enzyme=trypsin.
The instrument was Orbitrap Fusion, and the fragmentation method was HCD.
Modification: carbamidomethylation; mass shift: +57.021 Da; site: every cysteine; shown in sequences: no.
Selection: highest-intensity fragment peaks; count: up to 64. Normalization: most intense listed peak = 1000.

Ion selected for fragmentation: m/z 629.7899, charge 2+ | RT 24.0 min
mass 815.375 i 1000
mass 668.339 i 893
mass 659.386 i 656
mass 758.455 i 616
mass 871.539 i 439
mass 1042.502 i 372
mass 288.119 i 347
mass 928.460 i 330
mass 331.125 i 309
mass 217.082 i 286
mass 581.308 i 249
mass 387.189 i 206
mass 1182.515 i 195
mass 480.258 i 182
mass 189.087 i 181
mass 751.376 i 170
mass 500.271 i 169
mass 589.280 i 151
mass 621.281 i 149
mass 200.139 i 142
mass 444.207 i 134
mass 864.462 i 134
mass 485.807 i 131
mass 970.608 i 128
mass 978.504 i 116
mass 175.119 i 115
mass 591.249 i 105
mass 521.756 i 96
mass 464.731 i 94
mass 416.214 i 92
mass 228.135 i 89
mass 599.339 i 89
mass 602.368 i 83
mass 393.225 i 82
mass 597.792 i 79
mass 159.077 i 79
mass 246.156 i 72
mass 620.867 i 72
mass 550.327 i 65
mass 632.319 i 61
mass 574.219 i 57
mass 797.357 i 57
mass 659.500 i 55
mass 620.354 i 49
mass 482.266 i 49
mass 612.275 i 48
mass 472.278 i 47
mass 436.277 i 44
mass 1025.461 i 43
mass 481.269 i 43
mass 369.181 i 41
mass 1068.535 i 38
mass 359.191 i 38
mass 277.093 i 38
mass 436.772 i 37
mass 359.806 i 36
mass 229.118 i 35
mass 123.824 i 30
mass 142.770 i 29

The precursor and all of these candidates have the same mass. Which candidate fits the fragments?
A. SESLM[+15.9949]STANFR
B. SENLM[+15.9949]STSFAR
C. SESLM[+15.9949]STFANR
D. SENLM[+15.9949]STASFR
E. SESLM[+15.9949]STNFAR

Answer: B

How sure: firm, 99%
Assigned peaks: [(175.119, "y1"), (189.087, "a2"), (200.139, "internal NL-CO"), (217.082, "b2"), (228.135, "internal NL"), (246.156, "y2"), (331.125, "b3"), (393.225, "y3"), (416.214, "a4"), (444.207, "b4"), (464.731, "y8++"), (480.258, "y4"), (521.756, "y9++"), (574.219, "b5-NH3"), (581.308, "y5"), (591.249, "b5"), (597.792, "parent-CH4SO++"), (621.281, "parent-NH3++"), (668.339, "y6"), (751.376, "y7-CH4SO"), (797.357, "y7-H2O"), (815.375, "y7"), (864.462, "y8-CH4SO"), (928.460, "y8"), (978.504, "y9-CH4SO"), (1025.461, "y9-NH3"), (1042.502, "y9")]
Likely also present: TGEVLVGEVAKR (2+), giving b2 159.077, b3 288.119, b4 387.189, b5 500.271, b6 599.339, y6 659.386, y7 758.455, y8 871.539, y9 970.608